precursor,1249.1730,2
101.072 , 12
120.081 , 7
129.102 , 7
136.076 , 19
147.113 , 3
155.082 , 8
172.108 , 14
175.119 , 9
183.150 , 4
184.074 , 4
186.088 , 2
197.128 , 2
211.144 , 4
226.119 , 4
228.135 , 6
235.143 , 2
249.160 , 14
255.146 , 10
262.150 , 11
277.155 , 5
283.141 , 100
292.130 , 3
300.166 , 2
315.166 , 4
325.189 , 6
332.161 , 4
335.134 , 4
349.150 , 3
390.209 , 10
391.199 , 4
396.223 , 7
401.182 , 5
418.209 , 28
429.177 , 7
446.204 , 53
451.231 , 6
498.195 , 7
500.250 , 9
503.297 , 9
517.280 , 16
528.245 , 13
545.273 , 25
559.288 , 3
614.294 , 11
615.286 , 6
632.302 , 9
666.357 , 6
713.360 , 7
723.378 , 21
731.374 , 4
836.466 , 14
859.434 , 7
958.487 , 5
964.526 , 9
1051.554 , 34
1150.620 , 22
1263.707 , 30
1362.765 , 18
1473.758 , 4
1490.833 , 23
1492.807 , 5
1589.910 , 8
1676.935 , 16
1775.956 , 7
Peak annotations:
101.072	Q immonium
136.076	Y immonium
175.119	y_1
249.160	a_2
262.150	y_2
277.155	b_2
283.141	internal PGQ
315.166	internal SVQ
349.150	internal GQY
390.209	y_3
391.199	internal QYV
396.223	internal LPGQ
446.204	internal PGQY
503.297	y_4
545.273	internal PGQYV
559.288	b_5
632.302	internal PGQYVS
666.357	y_5
723.378	y_6
836.466	y_7
964.526	y_8
1051.554	y_9
1150.620	y_10
1263.707	y_11
1362.765	y_12
1490.833	y_13
1589.910	y_14
1676.935	y_15
Candidate: YLPGQYVSVQVLVSQLGYLQSR - firm, 99%
Modifications: none
Formula: C115H181N29O33
Precursor mass error: -2.5 ppm
Bond coverage: 17 of 21
From protein: nitric oxide dioxygenase (NCU10051, Q7S074)
Location: 232-253
Observed mass: 2496.331 Da
Order not fixed by the main ion series: Y1-L2, P3-Q5, Y6-V7

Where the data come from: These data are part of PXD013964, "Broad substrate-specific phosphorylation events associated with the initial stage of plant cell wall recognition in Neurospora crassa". The specimen is from Neurospora crassa. Sample conditions: strain: FGSC 2489; genotype: wild type; medium: Vogel's salts, pre-grown on 2% sucrose; treatment: D-galacturonic acid + L-rhamnose; dose: 1 mM each; time: 2 minute. The sample was digested using trypsin. Mass spectrometer used: Q Exactive.